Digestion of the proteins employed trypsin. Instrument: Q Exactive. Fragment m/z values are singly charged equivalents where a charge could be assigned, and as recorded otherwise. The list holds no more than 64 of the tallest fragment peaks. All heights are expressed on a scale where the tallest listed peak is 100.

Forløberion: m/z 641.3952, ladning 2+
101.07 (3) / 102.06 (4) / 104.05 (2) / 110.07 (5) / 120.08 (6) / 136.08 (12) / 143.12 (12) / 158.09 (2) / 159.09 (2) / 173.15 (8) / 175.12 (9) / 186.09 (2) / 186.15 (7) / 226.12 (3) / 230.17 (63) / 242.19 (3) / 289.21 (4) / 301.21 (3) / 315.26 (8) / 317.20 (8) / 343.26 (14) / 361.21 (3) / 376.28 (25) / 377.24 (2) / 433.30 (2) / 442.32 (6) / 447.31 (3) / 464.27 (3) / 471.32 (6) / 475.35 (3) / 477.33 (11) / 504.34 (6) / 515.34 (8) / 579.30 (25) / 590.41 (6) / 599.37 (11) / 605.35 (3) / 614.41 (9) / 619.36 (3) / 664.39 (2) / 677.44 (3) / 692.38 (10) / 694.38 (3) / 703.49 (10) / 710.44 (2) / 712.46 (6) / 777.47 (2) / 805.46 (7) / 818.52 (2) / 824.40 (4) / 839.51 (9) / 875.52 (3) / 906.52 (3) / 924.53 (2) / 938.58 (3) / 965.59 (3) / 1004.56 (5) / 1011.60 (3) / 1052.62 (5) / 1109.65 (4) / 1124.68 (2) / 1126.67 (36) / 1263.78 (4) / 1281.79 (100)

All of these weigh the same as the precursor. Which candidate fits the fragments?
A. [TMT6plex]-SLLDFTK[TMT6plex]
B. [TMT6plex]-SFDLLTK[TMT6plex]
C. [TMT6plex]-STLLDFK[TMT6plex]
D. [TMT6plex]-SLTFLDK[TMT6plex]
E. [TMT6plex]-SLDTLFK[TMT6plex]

Choice B ([TMT6plex]-SFDLLTK[TMT6plex]).

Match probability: 99%
Annotated peaks: 1281.79 (p) | 230.17 (whole tag) | 376.28 (y1) | 579.30 (b3) | 477.33 (y2) | 703.49 (y4) | 692.38 (b4) | 317.20 (b1) | 805.46 (b5) | 120.08 (immonium F) | 590.41 (y3) | 289.21 (a1) | 906.52 (b6) | 965.59 (y6) | 464.27 (b2) | 818.52 (y5) | 777.47 (a5) | 664.39 (a4)